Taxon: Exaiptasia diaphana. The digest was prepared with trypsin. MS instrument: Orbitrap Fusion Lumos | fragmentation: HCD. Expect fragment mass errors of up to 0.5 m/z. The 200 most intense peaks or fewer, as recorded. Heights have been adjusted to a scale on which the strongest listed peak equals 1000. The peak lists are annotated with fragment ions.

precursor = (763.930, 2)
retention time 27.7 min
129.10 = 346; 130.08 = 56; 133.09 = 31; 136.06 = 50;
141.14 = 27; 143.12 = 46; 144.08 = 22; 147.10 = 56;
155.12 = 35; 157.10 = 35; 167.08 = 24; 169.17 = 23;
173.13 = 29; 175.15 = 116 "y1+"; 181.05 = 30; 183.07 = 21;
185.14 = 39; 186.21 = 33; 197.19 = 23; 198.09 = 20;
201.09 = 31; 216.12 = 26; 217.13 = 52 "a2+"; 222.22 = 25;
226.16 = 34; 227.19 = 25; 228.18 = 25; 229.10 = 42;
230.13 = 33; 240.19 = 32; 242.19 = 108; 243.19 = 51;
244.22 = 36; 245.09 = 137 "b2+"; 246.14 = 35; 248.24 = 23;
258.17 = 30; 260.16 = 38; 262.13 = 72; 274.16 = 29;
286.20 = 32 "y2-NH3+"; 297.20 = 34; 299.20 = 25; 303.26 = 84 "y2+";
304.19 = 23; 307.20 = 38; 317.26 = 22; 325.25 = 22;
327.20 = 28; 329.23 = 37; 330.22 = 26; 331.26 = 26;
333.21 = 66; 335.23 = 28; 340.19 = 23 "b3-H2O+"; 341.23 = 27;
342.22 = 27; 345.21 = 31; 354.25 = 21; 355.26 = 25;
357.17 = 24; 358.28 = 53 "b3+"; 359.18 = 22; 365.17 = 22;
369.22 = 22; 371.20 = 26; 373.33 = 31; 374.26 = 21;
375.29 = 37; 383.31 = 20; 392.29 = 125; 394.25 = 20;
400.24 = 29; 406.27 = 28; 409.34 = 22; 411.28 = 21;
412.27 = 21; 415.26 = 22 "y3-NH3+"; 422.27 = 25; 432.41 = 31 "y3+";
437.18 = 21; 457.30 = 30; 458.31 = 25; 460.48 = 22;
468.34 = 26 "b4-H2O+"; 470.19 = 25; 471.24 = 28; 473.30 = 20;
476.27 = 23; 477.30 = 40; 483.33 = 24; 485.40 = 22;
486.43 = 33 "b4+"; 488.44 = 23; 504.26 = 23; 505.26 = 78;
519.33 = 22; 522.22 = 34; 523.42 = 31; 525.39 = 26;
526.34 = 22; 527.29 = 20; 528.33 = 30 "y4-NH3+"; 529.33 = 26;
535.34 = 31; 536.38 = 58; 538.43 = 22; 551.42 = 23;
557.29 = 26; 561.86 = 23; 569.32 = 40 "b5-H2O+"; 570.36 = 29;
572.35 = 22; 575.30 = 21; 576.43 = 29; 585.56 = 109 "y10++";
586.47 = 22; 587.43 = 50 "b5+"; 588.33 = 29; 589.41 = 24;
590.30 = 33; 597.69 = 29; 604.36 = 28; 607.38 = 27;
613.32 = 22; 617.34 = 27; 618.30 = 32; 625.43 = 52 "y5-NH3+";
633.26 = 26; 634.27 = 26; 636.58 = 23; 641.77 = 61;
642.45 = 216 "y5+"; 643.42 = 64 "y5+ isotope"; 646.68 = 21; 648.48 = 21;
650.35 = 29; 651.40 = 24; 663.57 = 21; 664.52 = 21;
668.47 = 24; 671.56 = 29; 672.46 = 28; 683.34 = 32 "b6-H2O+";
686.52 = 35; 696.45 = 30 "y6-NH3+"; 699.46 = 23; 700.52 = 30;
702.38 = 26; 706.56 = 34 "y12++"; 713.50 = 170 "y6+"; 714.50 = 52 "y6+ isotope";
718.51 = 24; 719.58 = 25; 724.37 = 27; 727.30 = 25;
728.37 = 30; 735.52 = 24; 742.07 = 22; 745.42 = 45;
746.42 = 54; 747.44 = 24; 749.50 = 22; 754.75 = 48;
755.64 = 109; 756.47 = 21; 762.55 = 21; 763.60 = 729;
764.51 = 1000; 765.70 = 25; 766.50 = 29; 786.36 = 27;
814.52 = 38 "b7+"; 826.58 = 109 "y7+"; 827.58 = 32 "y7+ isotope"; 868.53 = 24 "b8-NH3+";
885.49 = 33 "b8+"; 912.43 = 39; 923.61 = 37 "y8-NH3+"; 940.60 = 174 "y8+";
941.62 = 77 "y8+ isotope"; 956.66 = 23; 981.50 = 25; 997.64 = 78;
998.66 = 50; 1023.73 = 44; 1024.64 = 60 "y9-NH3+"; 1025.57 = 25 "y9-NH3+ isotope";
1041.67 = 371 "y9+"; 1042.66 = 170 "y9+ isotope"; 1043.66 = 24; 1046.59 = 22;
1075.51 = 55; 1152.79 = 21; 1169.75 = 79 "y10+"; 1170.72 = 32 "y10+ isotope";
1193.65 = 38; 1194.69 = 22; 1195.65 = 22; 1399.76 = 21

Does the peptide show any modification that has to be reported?
No modification to report.

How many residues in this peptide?
It contains 13 residues.

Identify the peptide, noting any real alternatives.
DELKTNLAPLEKR
Estimated probability: 99%